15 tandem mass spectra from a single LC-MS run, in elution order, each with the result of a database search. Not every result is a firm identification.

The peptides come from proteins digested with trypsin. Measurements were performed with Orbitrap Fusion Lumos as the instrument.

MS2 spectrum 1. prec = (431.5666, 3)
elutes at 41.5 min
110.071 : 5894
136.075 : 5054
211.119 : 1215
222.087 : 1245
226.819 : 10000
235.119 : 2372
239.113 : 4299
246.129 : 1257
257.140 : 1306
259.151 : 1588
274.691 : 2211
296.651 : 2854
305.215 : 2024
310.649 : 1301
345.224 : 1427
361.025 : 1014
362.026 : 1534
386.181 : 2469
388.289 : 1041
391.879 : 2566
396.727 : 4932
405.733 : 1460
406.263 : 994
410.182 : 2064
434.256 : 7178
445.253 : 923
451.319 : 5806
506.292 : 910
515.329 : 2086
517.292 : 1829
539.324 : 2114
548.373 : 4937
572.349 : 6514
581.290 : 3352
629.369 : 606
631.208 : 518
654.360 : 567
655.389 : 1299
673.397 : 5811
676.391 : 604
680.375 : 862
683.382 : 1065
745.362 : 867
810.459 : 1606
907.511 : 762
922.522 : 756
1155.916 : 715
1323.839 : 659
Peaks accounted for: 345.22 is y3 +LGR; 515.33 is y5 +GL; 572.35 is y6 +G; 673.40 is y7 +T; 810.46 is y8 +H; 405.73 is y8^2; 907.51 is y9 +P; 239.11 is b2 +TH; 386.18 is b3 +F; 310.65 is b5^2 +PH; 655.39 is y7-H2O; 396.73 is y8-H2O^2; 445.25 is y9-H2O^2; 211.12 is a2; 110.07 is imm H
Shortlist:
1. THFPHTGGLLGR 99%
Formula: C58H89N19O15 | Bond coverage: 7 of 11 | Organism: Bdellovibrio bacteriovorus

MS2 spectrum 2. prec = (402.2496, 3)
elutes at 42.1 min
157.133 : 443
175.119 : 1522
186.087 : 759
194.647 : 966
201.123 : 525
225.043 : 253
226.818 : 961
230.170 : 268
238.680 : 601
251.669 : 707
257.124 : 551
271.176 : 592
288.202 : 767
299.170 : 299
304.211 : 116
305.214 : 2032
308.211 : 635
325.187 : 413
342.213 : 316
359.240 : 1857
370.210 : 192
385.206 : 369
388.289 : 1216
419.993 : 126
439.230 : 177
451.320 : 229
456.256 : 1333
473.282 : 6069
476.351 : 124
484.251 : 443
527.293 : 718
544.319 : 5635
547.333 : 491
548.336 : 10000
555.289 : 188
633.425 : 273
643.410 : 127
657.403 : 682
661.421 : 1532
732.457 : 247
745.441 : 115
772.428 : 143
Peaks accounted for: 175.12 is y1 +R; 288.20 is y2 +I; 359.24 is y3 +A; 473.28 is y4 +N; 544.32 is y5 +A; 657.40 is y6 +L; 772.43 is y7 +D; 548.34 is b2 +K(+304.21)D; 661.42 is b3 +L; 732.46 is b4 +A; 271.18 is y2-NH3; 342.21 is y3-NH3; 456.26 is y4-NH3; 527.29 is y5-NH3; 643.41 is b3-H2O; 633.43 is a3; 186.09 is internal AN; 257.12 is internal ANA; 299.17 is internal LAN; 370.21 is internal LANA; 305.21 is whole tag
Shortlist:
1. K(+304.21)DLANAIR 98%
Formula: C46[13C]7H94N14[15N]2O15 | Bond coverage: 7 of 7

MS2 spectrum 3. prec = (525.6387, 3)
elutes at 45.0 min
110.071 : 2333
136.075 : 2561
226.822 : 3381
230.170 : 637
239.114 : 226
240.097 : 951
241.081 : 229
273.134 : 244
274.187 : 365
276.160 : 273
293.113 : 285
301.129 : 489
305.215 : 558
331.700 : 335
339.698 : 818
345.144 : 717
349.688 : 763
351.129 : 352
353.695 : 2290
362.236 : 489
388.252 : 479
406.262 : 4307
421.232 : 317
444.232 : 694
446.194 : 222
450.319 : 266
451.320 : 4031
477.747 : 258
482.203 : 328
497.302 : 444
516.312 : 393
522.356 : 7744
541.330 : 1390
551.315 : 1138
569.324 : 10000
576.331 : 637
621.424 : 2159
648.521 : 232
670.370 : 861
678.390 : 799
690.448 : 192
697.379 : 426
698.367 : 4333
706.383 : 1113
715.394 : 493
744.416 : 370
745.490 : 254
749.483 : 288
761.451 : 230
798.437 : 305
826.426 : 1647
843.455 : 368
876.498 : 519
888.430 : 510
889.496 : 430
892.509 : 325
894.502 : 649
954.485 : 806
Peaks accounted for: 451.32 is y1 +K(+304.21); 522.36 is y2 +A; 621.42 is y3 +V; 749.48 is y4 +Q; 406.26 is b1 +(+304.21)-T; 569.32 is b2 +Y; 698.37 is b3 +Q(+0.98); 826.43 is b4 +Q; 954.49 is b5 +Q; 551.32 is b2-H2O; 541.33 is a2; 670.37 is a3; 293.11 is internal YQ(+0.98); 136.08 is imm Y; 305.22 is whole tag
Shortlist:
1. (+304.21)-TYQ(+0.98)QQVAK(+304.21) 98%
Formula: C58[13C]14H117N13[15N]4O21 | Bond coverage: 7 of 7

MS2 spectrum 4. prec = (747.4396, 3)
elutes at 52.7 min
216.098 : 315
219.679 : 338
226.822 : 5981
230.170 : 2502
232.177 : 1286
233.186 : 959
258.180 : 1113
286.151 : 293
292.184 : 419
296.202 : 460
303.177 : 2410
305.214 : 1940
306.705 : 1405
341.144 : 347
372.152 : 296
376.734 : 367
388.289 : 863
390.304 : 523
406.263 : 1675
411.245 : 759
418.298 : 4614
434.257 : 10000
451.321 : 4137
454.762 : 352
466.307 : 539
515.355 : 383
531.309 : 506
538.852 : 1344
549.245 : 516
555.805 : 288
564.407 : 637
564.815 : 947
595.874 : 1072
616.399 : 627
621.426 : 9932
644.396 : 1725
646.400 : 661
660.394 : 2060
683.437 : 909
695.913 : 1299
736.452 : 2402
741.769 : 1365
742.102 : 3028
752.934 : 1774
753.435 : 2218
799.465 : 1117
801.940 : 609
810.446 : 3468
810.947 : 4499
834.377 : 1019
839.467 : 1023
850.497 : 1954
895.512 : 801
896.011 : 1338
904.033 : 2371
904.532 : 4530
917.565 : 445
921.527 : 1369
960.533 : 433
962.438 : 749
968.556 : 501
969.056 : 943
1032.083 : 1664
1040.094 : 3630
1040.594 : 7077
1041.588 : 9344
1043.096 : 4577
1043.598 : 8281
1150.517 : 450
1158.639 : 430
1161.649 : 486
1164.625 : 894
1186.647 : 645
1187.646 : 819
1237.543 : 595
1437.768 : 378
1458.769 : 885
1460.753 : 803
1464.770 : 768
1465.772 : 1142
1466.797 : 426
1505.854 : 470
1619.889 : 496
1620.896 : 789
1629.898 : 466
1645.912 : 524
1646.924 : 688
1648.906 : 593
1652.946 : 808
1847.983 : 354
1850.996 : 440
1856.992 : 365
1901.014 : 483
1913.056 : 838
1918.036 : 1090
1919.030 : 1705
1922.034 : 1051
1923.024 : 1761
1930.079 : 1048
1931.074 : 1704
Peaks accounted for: 451.32 is y1 +K(+304.21); 564.41 is y2 +L; 621.43 is y3 +G; 736.45 is y4 +N(+0.98); 850.50 is y5 +N; 921.53 is y6 +A; 1164.63 is y8 +NE; 904.03 is y11^2 +PIK(+304.21); 434.26 is b1 +(+304.21)-E; 531.31 is b2 +P; 644.40 is b3 +I; 538.85 is b4^2 +K(+304.21); 595.87 is b5^2 +N; 660.39 is b6^2 +E; 695.91 is b7^2 +A; 752.93 is b8^2 +N; 1619.89 is b9 +N(+0.98); 810.45 is b9^2; 801.94 is b9-NH3^2; 406.26 is a1; 616.40 is a3; 741.77 is p-NH3^3; 305.21 is whole tag; 742.10 is p-NH3^3 M+1; 753.44 is b8^2 M+1; 810.95 is b9^2 M+1; 904.53 is y11^2 M+1; 1620.90 is b9 M+1
Shortlist:
1. (+304.21)-EPIK(+304.21)NEANN(+0.98)GLK(+304.21) 99%
Formula: C80[13C]21H169N19[15N]6O30 | Bond coverage: 11 of 11

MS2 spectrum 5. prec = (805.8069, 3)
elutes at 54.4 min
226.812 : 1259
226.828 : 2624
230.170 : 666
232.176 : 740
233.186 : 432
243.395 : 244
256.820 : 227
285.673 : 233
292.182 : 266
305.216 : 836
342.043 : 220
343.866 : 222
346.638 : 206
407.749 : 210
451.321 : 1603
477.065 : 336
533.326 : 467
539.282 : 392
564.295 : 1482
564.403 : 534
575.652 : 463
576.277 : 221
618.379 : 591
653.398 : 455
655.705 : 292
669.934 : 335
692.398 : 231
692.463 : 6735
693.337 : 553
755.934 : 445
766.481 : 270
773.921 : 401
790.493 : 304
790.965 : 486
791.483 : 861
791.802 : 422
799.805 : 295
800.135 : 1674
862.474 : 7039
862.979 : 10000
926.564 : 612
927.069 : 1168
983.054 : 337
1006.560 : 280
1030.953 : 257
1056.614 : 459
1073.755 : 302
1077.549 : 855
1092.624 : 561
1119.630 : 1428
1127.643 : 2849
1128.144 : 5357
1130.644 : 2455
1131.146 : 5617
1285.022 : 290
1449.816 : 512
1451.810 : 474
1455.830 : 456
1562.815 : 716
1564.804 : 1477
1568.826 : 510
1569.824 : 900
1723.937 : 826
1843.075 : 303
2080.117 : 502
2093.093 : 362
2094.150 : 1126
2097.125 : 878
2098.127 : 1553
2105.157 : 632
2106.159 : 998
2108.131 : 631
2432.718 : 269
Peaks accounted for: 451.32 is y1 +K(+304.21); 564.40 is y2 +L; 692.46 is y4 +GA; 669.93 is y7^2 +K(+304.21)VN(+0.98); 926.56 is y11^2; 564.30 is b3 +(+304.21)-GSD; 693.34 is b4 +E; 1077.55 is b7 +LRD; 539.28 is b7^2; 1723.94 is b10 +K(+304.21)VN(+0.98); 862.47 is b10^2; 983.05 is b13^2 +GAL; 799.81 is p-H2O^3; 800.14 is p-NH3^3; 305.22 is whole tag; 862.98 is b10^2 M+1; 927.07 is y11^2 M+1
Shortlist:
1. (+304.21)-GSDELRDK(+304.21)VN(+0.98)GALK(+304.21) 60%

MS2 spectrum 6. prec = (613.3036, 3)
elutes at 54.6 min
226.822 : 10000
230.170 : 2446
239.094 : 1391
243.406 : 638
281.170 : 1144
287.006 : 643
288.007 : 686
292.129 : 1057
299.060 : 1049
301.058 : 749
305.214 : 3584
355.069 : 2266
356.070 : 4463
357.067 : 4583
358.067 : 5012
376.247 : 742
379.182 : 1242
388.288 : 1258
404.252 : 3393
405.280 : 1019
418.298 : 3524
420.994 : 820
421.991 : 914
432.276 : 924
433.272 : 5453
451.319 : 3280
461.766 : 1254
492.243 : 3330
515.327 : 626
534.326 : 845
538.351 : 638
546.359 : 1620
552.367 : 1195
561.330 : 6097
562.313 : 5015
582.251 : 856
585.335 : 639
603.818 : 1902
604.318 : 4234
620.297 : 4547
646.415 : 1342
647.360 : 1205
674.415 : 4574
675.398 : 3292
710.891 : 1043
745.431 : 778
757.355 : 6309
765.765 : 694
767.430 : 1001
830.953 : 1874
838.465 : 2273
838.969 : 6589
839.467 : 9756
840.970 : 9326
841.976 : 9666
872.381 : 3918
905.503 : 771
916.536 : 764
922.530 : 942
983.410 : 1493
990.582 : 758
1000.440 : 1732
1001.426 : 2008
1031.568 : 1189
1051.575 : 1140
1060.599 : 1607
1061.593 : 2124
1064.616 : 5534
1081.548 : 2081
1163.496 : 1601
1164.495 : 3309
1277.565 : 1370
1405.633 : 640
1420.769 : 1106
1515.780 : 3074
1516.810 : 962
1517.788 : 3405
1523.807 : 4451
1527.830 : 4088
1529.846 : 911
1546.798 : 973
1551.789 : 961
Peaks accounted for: 492.24 is y3 +WMR; 620.30 is y4 +Q; 757.36 is y5 +H; 379.18 is y5^2; 872.38 is y6 +D; 1000.44 is y7 +Q; 1163.50 is y8 +Y; 582.25 is y8^2; 1405.63 is y10 +Q(+0.98)L; 433.27 is b1 +(+304.21)-Q; 562.31 is b2 +Q(+0.98); 675.40 is b3 +L; 838.47 is b4 +Y; 1081.55 is b6 +QD; 983.41 is y7-NH3; 405.28 is a1; 534.33 is a2; 305.21 is whole tag
Shortlist:
1. (+304.21)-QQ(+0.98)LYQDHQWMR 40%
2. (+304.21)-QQLYQ(+0.98)DHQWMR 30%
These differ only in where the modification sits.

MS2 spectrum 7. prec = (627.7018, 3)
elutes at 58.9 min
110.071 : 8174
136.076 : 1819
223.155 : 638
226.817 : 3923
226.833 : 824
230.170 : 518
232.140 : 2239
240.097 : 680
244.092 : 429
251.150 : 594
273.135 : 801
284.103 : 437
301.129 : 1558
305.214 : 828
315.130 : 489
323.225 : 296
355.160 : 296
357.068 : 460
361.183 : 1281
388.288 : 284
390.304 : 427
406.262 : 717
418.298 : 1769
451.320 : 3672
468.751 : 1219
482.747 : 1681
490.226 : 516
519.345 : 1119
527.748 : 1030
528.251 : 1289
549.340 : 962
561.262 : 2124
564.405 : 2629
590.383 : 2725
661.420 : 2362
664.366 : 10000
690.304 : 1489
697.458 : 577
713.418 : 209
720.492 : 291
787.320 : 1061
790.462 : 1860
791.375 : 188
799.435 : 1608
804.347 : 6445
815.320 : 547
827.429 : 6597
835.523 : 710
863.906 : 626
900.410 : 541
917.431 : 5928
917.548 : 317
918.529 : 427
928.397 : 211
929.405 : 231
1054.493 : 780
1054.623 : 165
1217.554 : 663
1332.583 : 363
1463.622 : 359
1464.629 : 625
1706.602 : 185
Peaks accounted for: 451.32 is y1 +K(+304.21); 564.41 is y2 +L; 720.49 is y4 +GV; 835.52 is y5 +N(+0.98); 406.26 is b1 +(+304.21)-T; 519.35 is b2 +L; 590.38 is b3 +A; 661.42 is b4 +A; 790.46 is b5 +E; 918.53 is b6 +Q; 305.21 is whole tag
Shortlist:
1. (+304.21)-TLAAEQQN(+0.98)GVLK(+304.21) 90%
Formula: C70[13C]14H143N17[15N]4O26 | Bond coverage: 10 of 11

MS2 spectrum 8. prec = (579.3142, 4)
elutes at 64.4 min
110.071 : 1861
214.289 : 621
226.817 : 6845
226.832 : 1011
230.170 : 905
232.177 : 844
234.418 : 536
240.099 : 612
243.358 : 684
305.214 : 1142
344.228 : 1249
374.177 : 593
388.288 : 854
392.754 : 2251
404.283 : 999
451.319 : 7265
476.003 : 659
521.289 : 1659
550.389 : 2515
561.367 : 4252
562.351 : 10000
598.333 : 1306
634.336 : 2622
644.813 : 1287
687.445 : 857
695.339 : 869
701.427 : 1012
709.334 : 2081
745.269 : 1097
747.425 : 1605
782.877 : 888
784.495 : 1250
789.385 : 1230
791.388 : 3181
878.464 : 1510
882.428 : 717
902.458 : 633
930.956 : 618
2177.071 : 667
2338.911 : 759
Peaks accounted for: 451.32 is y1 +K(+304.21); 550.39 is y2 +V; 687.45 is y3 +H; 344.23 is y3^2; 784.50 is y4 +P; 392.75 is y4^2; 404.28 is b1 +(+304.21)-V; 634.34 is b3 +N(+0.98)D; 747.43 is b4 +I; 878.46 is b5 +M; 644.81 is b9^2; 709.33 is b10^2 +E; 110.07 is imm H; 305.21 is whole tag
Shortlist:
1. (+304.21)-VN(+0.98)DIMHTGDEIPHVK(+304.21) 95%
Formula: C89[13C]14H166N22[15N]4O31S | Bond coverage: 10 of 14

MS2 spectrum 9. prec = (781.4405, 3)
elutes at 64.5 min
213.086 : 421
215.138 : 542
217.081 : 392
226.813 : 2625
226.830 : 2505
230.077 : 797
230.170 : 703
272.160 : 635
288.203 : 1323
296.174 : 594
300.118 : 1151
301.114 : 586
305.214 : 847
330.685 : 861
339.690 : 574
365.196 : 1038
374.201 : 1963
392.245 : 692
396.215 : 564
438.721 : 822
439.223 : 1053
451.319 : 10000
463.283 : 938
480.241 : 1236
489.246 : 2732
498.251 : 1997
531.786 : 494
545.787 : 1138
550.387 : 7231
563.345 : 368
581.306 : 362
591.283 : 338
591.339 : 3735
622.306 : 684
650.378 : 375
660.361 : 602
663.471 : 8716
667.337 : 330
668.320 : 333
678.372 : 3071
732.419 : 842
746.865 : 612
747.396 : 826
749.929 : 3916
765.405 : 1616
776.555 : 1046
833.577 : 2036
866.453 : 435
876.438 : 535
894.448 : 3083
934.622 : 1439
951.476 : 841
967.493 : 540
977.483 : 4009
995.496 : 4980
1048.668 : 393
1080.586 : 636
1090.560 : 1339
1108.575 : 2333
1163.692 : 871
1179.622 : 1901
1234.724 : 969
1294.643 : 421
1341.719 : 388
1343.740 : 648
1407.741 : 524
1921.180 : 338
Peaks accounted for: 451.32 is y1 +K(+304.21); 550.39 is y2 +V; 663.47 is y3 +L; 776.56 is y4 +I; 833.58 is y5 +G; 934.62 is y6 +T; 1048.67 is y7 +N; 1163.69 is y8 +N(+0.98); 1234.72 is y9 +A; 392.25 is b1 +(+304.21)-S; 463.28 is b2 +A; 591.34 is b3 +Q; 678.37 is b4 +S; 765.41 is b5 +S; 894.45 is b6 +E; 995.50 is b7 +T; 1108.58 is b8 +I; 1179.62 is b9 +A; 1294.64 is b10 +N(+0.98); 660.36 is b4-H2O; 747.40 is b5-H2O; 876.44 is b6-H2O; 977.48 is b7-H2O; 1090.56 is b8-H2O; 563.35 is a3; 650.38 is a4; 866.45 is a6; 967.49 is a7; 1080.59 is a8; 215.14 is internal TI; 217.08 is internal SE; 230.08 is internal N(+0.98)N; 272.16 is internal TGI; 301.11 is internal AN(+0.98)N; 305.21 is whole tag
Shortlist:
1. (+304.21)-SAQSSETIAN(+0.98)NTGILVK(+304.21) 98%
Formula: C88[13C]14H174N22[15N]4O35 | Bond coverage: 16 of 16 | Organism: Bdellovibrio bacteriovorus

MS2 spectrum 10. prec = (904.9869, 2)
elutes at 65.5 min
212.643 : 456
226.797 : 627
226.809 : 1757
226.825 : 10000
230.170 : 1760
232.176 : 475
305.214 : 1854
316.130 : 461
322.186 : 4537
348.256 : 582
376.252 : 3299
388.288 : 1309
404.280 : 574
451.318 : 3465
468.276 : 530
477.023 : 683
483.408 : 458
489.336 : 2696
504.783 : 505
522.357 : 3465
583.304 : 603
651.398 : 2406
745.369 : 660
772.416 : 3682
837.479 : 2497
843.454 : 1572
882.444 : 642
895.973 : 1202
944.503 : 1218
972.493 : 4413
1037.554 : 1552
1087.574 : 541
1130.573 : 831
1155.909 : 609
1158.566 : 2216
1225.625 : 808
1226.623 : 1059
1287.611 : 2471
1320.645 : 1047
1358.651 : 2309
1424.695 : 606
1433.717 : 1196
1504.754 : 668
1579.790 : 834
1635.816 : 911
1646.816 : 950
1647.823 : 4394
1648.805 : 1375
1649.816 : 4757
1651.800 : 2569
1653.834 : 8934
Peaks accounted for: 451.32 is y1 +K(+304.21); 522.36 is y2 +A; 651.40 is y3 +E; 837.48 is y4 +W; 1037.55 is y6 +AE; 1320.65 is y9 +EGD(-18.01); 1433.72 is y10 +L; 376.25 is b1 +(+304.21)-A; 489.34 is b2 +L; 772.42 is b5 +EGD(-18.01); 843.45 is b6 +A; 972.49 is b7 +E; 1158.57 is b8 +W; 1287.61 is b9 +E; 1358.65 is b10 +A; 348.26 is a1; 944.50 is a7; 1130.57 is a8; 895.97 is p-H2O^2; 316.13 is internal EW; 305.21 is whole tag
Shortlist:
1. (+304.21)-ALEGD(-18.01)AEWEAK(+304.21) 60%
2. (+304.21)-ALE(-18.01)GDAEWEAK(+304.21) 30%
These differ only in where the modification sits.

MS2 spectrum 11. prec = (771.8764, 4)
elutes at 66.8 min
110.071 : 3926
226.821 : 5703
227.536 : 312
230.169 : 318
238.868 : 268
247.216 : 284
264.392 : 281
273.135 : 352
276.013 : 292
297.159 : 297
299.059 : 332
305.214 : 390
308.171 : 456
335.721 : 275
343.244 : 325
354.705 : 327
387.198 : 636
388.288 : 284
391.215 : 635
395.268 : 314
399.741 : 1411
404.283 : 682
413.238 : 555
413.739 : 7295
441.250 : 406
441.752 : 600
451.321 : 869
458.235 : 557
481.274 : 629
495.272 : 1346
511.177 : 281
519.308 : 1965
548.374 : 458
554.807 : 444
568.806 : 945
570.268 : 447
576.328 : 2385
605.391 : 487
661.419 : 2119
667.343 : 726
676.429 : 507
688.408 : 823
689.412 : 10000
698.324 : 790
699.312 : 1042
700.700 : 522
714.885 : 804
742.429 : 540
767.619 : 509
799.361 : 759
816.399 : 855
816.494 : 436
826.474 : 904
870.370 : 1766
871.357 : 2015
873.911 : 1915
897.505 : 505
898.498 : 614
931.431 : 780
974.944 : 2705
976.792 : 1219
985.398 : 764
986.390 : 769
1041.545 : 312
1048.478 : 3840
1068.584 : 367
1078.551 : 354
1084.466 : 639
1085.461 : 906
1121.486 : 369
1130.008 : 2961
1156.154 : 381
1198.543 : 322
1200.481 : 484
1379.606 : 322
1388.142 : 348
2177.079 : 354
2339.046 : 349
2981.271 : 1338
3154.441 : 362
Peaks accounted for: 570.27 is y4; 699.31 is y5 +Q(+0.98); 871.36 is y7 +GD; 986.39 is y8 +D; 1085.46 is y9 +V; 1200.48 is y10 +D; 873.91 is y12^2 +NK(+304.21); 931.43 is y13^2 +D; 974.94 is y14^2 +S; 1048.48 is y15^2 +F; 1130.01 is y16^2 +Y; 1198.54 is y17^2 +H; 799.36 is y17^3; 404.28 is b1 +(+304.21)-V; 519.31 is b2 +D; 576.33 is b3 +G; 689.41 is b4 +L; 826.47 is b5 +H; 413.74 is b5^2; 495.27 is b6^2 +Y; 568.81 is b7^2 +F; 667.34 is b12^3; 1121.49 is y16-NH3^2; 1041.55 is b13-NH3^2; 661.42 is a4; 767.62 is p-NH3^4; 308.17 is internal GLH; 110.07 is imm H; 305.21 is whole tag
Shortlist:
1. (+304.21)-VDGLHYFSDNK(+304.21)DVDGDQ(+0.98)TYMR 65%
2. (+304.21)-VDGLHYFSDN(+0.98)K(+304.21)DVDGDQTYMR 30%
These differ only in where the modification sits.

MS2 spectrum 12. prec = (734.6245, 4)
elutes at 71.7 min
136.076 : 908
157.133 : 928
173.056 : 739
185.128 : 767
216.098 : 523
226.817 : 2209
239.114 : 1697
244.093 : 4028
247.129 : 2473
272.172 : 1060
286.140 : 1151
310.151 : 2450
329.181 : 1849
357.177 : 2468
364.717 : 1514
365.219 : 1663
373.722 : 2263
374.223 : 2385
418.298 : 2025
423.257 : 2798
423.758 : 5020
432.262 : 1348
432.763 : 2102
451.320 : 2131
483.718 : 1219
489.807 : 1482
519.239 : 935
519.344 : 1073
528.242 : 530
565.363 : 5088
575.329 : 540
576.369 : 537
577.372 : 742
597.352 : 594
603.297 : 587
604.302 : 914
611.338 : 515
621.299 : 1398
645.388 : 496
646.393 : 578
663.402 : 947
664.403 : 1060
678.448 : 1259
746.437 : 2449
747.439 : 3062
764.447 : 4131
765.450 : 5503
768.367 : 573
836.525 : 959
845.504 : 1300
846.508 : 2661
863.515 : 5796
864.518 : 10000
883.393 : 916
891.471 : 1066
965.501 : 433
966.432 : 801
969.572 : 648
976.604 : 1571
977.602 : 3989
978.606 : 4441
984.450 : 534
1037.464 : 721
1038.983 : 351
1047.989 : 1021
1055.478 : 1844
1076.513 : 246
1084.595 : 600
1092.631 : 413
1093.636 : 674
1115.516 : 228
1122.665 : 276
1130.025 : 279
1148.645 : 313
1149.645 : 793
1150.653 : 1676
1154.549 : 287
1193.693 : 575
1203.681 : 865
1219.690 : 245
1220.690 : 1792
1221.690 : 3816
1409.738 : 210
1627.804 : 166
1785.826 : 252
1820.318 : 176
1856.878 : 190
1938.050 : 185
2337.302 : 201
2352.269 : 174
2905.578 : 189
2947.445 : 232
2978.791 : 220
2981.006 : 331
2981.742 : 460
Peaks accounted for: 451.32 is y1 +K(+304.21); 565.36 is y2 +N; 678.45 is y3 +I; 969.57 is y6 +AGY; 1084.60 is y7 +D; 1409.74 is y10 +TSH; 891.47 is y14^2; 239.11 is b2 +TH; 310.15 is b3 +A; 621.30 is b6 +PVD; 768.37 is b7 +F; 883.39 is b8 +D; 984.45 is b9 +T; 1055.48 is b10 +A; 528.24 is b10^2; 1154.55 is b11 +V; 1627.80 is b16; 1047.99 is b21^2; 966.43 is b9-H2O; 483.72 is b9-H2O^2; 1037.46 is b10-H2O; 519.24 is b10-H2O^2; 1038.98 is b21-H2O^2; 244.09 is internal DAG; 329.18 is internal AVAS; 136.08 is imm Y
Shortlist:
1. THAPVDFDTAVASTITSHDAGYINK(+304.21) 99%
Formula: C123[13C]7H200N32[15N]2O43 | Bond coverage: 16 of 24

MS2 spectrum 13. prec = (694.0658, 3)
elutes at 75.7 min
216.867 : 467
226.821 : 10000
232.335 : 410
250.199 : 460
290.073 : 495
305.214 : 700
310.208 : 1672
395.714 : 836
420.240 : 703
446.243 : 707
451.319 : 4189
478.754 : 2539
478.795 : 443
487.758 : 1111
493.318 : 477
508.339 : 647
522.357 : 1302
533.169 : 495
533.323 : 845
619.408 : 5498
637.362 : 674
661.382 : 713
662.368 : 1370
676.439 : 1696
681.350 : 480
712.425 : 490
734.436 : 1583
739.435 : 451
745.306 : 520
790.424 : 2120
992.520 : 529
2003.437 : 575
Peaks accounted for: 451.32 is y1 +K(+304.21); 522.36 is y2 +A; 619.41 is y3 +P; 310.21 is y3^2; 734.44 is y4 +D; 420.24 is b1 +(+304.21)-D; 533.32 is b2 +L; 662.37 is b3 +Q(+0.98); 790.42 is b4 +Q; 992.52 is b6 +TT; 305.21 is whole tag
Shortlist:
1. (+304.21)-DLQ(+0.98)QTTQLLDPAK(+304.21) 75%
2. (+304.21)-DLQQ(+0.98)TTQLLDPAK(+304.21) 20%
These differ only in where the modification sits.

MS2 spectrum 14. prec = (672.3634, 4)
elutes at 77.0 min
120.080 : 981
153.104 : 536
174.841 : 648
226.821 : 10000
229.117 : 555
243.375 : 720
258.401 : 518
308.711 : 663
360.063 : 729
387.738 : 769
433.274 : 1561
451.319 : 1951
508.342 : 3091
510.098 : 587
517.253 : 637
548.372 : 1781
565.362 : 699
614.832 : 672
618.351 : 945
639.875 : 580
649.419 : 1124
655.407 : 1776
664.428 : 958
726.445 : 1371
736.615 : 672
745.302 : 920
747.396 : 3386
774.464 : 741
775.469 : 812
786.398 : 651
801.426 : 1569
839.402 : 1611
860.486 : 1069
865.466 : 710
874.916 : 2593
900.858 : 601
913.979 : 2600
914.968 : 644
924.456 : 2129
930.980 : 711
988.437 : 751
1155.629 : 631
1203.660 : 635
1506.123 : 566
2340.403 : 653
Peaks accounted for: 451.32 is y1 +K(+304.21); 508.34 is y2 +G; 655.41 is y3 +F; 726.45 is y4 +A; 801.43 is y12^2; 865.47 is y14^2 +GA; 913.98 is y15^2 +P; 433.27 is b1 +(+304.21)-Q; 618.35 is b3 +AN; 747.40 is b4 +E; 860.49 is b5 +L; 120.08 is imm F
Shortlist:
1. (+304.21)-QANELPGAPSQEEAVIAFGK(+304.21) and a sodium ion in place of a proton (+21.982 Da), position not fixed by the fragments 90%

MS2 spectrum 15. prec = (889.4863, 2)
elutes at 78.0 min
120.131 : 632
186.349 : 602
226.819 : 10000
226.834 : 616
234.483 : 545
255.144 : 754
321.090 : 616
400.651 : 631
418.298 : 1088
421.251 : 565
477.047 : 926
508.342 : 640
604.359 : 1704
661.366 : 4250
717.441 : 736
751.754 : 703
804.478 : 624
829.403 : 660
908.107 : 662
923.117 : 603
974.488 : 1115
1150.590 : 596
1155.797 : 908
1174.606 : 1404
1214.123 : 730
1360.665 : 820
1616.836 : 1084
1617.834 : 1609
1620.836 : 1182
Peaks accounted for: 661.37 is y5; 974.49 is y8 +PTN(+0.98); 1174.61 is y10 +LS; 1360.67 is y12 +AD; 418.30 is b1 +(+304.21)-I; 604.36 is b3 +AD; 717.44 is b4 +L; 804.48 is b5 +S; 255.14 is y2-NH3
Shortlist:
1. (+304.21)-IADLSPTN(+0.98)EFIPR 85%
Formula: C74[13C]7H129N17[15N]2O25 | Bond coverage: 5 of 12 | Organism: Bdellovibrio bacteriovorus